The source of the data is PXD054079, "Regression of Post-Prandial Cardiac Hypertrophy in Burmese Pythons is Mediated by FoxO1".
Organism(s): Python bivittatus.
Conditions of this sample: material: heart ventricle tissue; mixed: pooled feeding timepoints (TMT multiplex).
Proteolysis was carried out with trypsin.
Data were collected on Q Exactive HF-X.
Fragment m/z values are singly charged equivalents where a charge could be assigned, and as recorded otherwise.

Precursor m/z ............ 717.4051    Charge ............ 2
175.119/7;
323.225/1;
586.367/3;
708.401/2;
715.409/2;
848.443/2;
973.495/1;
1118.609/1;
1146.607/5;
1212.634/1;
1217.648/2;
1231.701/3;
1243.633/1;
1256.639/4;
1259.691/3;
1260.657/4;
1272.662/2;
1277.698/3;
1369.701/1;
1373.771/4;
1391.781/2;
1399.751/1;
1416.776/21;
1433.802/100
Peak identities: y1 175.119 | y5 586.367 | y6 715.409 | y8 973.495 | b4 848.443 | b7 1146.607 | b8 1259.691 | a7 1118.609 | a8 1231.701 | precursor-H2O++ 708.401 | precursor 1433.802
Proposed sequence: [TMTpro]-REEEGIQLR (confidence 35%) / [TMTpro]-REEEGLQLR (confidence 35%) / [TMTpro]-REEELQGLR (confidence 25%)
Measured neutral mass: 1432.796 Da